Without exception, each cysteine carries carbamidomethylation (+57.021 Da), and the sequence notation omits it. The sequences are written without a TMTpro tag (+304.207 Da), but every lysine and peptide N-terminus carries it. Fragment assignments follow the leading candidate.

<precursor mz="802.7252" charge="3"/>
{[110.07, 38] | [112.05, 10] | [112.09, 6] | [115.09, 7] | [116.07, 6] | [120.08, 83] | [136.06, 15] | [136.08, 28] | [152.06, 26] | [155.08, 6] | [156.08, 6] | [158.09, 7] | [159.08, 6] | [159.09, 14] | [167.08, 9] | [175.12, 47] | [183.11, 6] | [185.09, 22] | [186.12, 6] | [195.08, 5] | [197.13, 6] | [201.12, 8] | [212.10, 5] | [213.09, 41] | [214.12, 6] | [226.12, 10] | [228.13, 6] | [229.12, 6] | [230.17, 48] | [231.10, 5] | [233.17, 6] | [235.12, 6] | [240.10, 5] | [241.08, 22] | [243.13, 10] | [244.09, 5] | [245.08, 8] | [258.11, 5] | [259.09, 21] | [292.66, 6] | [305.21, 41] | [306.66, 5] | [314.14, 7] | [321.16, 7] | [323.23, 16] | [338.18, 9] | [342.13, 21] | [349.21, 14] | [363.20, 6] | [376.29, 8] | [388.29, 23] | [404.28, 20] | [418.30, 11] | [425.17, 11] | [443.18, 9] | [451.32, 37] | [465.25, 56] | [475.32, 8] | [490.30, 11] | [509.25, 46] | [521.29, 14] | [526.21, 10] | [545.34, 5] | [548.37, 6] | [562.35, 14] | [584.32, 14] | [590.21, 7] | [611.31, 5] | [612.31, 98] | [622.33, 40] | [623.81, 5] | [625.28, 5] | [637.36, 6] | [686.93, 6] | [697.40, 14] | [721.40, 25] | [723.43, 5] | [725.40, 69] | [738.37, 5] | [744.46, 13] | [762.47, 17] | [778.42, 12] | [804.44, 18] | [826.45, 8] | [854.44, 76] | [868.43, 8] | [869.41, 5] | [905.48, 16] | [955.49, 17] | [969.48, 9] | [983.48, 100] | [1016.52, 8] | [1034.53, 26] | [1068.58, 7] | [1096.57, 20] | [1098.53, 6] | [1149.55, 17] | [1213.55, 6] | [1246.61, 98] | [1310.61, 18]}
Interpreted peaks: 175.12: y1, 338.18: y2, 509.25: y4, 622.33: y5, 721.40: y6, 868.43: y7, 969.48: y8, 1098.53: y9, 1213.55: y10, 1310.61: y11, 465.25: b1, 612.31: b2, 725.40: b3, 854.44: b4, 983.48: b5, 1096.57: b6, 158.09: y1-NH3, 321.16: y2-NH3, 804.44: y7-CH4SO, 905.48: y8-CH4SO, 1034.53: y9-CH4SO, 1149.55: y10-CH4SO, 1246.61: y11-CH4SO, 584.32: a2, 697.40: a3, 826.45: a4, 955.49: a5, 1068.58: a6, 185.09: internal-PD-CO, 213.09: internal-PD, 231.10: internal-ET, 241.08: internal-EE-H2O, 243.13: internal-IE, 245.08: internal-DE, 259.09: internal-EE, 342.13: internal-PDE, 443.18: internal-PDET, 590.21: internal-PDETM[Oxidation], 112.09: R-NH3 immonium, 120.08: F immonium, 136.08: Y immonium, 305.21: intact tag
Potential peptides:
1. CFIEEIPDETM[Oxidation]VIGNYR | secure
Chemical formula: C99[13C]7H165N23[15N]2O34S2; Calculated mass: 2405.1568 Da; Share of listed intensity explained: 66%; Backbone bonds with an ion: 15 of 16; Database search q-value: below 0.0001; Measured neutral mass: 2405.154 Da; Order not shown by the fragments: G14-N15

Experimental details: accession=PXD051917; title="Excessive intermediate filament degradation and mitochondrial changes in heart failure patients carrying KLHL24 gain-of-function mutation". Sample from Homo sapiens. Digestion was done with trypsin. Instrument and fragmentation method: Orbitrap Exploris 480, HCD.